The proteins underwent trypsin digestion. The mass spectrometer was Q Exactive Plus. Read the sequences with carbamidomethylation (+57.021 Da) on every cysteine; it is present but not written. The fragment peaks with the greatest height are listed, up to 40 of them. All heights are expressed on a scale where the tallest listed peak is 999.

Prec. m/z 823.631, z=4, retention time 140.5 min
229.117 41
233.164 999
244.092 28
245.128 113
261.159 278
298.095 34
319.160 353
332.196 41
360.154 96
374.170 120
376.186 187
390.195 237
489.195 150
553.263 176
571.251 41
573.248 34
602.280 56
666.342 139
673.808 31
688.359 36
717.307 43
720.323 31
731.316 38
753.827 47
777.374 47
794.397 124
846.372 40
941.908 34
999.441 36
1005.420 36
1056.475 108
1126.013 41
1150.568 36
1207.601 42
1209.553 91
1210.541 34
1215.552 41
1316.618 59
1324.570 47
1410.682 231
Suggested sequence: FLDPFEIDDHQQVHCPYDQLQIYAN(+0.98)GK
Reliability: 85%
Not ruled out: something else (15%)
Modifications: deamidation on N25 | Molecular formula: C148H211N37O47S | Theoretical neutral mass: 3290.4979 Da | Bond coverage: 10 of 26 | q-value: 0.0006 | Observed mass: 3290.495 Da | Residues whose order the peaks leave open: F1-L2, P4-I7, D8-C15, P16-Y17, D18-L20, N25-K27
Marked peaks:
| m/z | ion |
|---|---|
| 319.160 | y3 |
| 390.195 | y4 |
| 553.263 | y5 |
| 666.342 | y6 |
| 794.397 | y7 |
| 1150.568 | y10 |
| 1410.682 | y12 |
| 1215.552 | y20++ |
| 261.159 | b2 |
| 376.186 | b3 |
| 777.374 | y7-NH3 |
| 233.164 | a2 |
| 229.117 | int LD |
| 244.092 | int DQ |
| 245.128 | int PF |
| 298.095 | int HC |
| 360.154 | int DPF |
| 374.170 | int PFE |
| 489.195 | int DPFE |
| 602.280 | int PFEID |
| 717.307 | int PFEIDD |